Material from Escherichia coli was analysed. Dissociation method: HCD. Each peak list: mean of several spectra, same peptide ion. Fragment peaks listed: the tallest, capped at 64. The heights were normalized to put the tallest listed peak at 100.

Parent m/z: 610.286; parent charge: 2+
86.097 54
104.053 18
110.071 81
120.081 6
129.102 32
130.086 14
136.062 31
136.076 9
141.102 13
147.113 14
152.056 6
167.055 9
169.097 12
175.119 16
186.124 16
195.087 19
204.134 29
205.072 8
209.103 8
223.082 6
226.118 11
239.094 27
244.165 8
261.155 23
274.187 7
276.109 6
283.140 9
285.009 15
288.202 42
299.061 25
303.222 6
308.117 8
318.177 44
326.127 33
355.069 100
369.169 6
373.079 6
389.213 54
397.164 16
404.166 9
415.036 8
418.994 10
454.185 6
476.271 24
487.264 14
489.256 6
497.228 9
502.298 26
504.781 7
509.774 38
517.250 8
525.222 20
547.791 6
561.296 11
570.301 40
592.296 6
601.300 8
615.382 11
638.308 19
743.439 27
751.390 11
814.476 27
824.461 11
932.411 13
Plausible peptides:
  MGH(+79.97)AGAIIAGGKG (confident)
From protein: Succinate--CoA ligase [ADP-forming] subunit alpha (sucD, P0AGE9)
Protein positions: 245-257
Taxon: Escherichia coli
Residues whose order the peaks leave open: M1-H3, G5-A6, K12-G13
Labelled peaks: imm(H) = 110.071; imm(L/I) = 86.097; y5 = 389.213; y4 = 318.177; y2 = 204.134; y10 = 814.476; y9 = 743.439; y6 = 502.298; y3 = 261.155; imm(M) = 104.053; y2-H2O = 186.124; y7 = 615.382; p-H3PO4²⁺ = 561.296